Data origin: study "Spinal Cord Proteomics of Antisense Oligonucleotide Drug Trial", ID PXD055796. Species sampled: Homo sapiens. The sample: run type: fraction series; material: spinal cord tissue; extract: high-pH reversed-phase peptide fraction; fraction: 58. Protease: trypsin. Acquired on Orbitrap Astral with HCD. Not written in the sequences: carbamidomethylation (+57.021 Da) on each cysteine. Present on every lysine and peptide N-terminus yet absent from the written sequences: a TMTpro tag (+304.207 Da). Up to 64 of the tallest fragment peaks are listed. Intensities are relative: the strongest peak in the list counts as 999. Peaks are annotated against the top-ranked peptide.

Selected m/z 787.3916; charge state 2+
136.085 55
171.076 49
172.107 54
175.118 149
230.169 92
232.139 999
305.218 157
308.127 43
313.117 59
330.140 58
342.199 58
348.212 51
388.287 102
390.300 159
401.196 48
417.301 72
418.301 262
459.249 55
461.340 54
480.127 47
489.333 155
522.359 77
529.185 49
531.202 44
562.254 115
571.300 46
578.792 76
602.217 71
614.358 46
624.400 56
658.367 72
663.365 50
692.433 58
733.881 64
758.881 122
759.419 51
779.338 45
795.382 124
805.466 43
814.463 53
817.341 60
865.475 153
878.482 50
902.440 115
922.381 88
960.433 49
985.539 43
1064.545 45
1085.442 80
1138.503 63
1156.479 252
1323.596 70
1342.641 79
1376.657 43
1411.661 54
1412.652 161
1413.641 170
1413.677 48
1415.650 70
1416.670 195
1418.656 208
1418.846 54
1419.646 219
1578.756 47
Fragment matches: 175.118 (y1), 232.139 (y2), 562.254 (y6), 922.381 (y10), 1085.442 (y11), 1156.479 (y12), 418.301 (b1), 489.333 (b2), 1342.641 (b11), 330.140 (y3-NH3), 817.341 (y9-H2O), 865.475 (b6-H2O), 390.300 (a1), 461.340 (a2), 624.400 (a3)
Potential peptides: {"LAYSGSESGADGR": "secure"}
Modifications: only the fixed ones
Theoretical neutral mass: 1572.7705 Da
Mass error: -1.1 ppm
Bonds covered: 6 of 12
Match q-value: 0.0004
Protein: Uncharacterized protein KIAA0930 (KIAA0930, Q6ICG6)
Location: 59-71